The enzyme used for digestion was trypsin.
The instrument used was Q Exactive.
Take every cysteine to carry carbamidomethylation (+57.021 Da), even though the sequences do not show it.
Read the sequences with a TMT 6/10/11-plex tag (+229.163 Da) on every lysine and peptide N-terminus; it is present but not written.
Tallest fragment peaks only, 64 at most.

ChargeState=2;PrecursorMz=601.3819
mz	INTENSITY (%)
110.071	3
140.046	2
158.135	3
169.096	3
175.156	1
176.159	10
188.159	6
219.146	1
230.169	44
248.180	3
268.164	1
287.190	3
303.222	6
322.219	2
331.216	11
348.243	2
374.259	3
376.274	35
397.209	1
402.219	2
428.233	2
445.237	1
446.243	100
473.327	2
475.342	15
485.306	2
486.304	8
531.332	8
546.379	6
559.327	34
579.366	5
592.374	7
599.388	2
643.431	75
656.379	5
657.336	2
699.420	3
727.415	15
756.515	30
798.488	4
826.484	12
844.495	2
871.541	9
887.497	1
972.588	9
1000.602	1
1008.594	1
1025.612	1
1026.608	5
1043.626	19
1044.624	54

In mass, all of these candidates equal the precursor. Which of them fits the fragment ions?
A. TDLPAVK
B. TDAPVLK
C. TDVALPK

Select A (TDLPAVK).

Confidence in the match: 99%
Peak assignments: [(169.096, "int. PA"), (230.169, "whole tag"), (268.164, "int. PAV"), (303.222, "a1+"), (322.219, "y4++"), (331.216, "b1+"), (376.274, "y1+"), (397.209, "int. DLPA"), (428.233, "b2-H2O+"), (446.243, "b2+"), (475.342, "y2+"), (531.332, "a3+"), (546.379, "y3+"), (559.327, "b3+"), (592.374, "precursor-H2O++"), (643.431, "y4+"), (656.379, "b4+"), (699.420, "a5+"), (727.415, "b5+"), (756.515, "y5+"), (798.488, "a6+"), (826.484, "b6+"), (871.541, "y6+")]